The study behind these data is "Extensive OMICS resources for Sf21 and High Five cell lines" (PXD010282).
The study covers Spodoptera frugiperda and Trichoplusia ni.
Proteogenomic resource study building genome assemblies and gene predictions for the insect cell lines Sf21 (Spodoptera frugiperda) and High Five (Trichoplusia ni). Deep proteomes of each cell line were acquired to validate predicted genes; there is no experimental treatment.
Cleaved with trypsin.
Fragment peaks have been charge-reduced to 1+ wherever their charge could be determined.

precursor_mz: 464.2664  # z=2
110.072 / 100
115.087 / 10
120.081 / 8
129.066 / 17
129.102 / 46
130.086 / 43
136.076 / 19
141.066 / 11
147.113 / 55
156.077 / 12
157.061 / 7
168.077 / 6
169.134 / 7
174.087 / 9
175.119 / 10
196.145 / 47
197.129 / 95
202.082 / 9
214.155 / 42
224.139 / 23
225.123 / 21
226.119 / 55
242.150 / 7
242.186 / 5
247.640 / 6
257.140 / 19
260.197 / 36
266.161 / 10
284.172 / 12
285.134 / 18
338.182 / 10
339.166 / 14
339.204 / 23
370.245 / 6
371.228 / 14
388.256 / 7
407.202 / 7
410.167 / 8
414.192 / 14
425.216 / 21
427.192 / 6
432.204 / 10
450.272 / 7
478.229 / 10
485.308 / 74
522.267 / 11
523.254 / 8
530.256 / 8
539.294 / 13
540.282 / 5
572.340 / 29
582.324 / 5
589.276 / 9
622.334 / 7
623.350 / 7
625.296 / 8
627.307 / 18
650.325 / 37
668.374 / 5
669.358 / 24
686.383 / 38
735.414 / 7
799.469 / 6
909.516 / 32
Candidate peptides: {"QLNSPQLK": "almost certain"}
Modifications: none | Precursor mass error: -0.3 ppm | Bond coverage: 7 of 7
Marked peaks:
y4 485.308
internal PQ 226.119
y1 147.113
y1-H2O 129.102
y1-NH3 130.086
a2 214.155
y6 686.383
b6-H2O 650.325
y2 260.197
y5 572.340
y6-NH3 669.358
b2-H2O 224.139
internal PQL 339.204
b4-H2O 425.216
b2-NH3 225.123
b3-NH3 339.166
y3-NH3 371.228
b5-H2O 522.267
b3-H2O 338.182
internal NS 202.082
internal NS-CO 174.087
b5-NH3 523.254
b2 242.150
y3 388.256
y7 799.469
y3-H2O 370.245
internal NSPQ 427.192
b5 540.282
y2-H2O 242.186
y6-H2O 668.374